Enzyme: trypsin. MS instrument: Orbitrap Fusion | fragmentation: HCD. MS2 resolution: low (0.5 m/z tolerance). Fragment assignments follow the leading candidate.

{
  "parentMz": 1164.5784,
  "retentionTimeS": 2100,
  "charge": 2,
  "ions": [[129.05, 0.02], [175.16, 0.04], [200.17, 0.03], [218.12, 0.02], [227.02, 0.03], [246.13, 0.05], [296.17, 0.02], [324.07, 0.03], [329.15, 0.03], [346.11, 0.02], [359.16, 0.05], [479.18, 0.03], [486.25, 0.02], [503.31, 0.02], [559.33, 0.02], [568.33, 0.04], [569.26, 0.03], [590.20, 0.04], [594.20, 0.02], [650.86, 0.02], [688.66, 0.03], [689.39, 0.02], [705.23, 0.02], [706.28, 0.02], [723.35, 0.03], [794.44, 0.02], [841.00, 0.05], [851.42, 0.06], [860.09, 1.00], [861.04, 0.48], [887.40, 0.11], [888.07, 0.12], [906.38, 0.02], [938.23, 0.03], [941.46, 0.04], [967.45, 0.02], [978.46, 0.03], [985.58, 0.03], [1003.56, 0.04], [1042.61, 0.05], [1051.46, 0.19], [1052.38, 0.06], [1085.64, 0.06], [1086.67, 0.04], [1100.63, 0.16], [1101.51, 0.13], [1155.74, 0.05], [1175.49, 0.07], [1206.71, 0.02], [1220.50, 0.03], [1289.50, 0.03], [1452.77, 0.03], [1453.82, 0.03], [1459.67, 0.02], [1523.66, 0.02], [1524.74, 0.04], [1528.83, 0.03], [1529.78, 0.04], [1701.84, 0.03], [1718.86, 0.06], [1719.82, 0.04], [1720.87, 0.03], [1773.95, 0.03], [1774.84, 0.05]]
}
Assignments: 175.16 is y1 +R; 329.15 is y3 +GP; 594.20 is y5 +QH; 906.38 is y8 +LAQ; 1003.56 is y9 +P; 559.33 is y10++ +N; 1289.50 is y12 +DG; 1452.77 is y13 +Y; 1523.66 is y14 +A; 1051.46 is y19++; 227.02 is b2 +LL; 324.07 is b3 +P; 590.20 is b5 +EH; 985.58 is y9-H2O; 1100.63 is y10-NH3; 296.17 is a3; 1101.51 is y10-NH3 isotope; 1453.82 is y13 isotope
Peptide matches:
#1 LLPEHDVAYDGNPLAQQHGPR with an M+1 precursor - weak
#2 LLPEHDVAYDGNPLAQ[Deamidated]QHGPR - very weak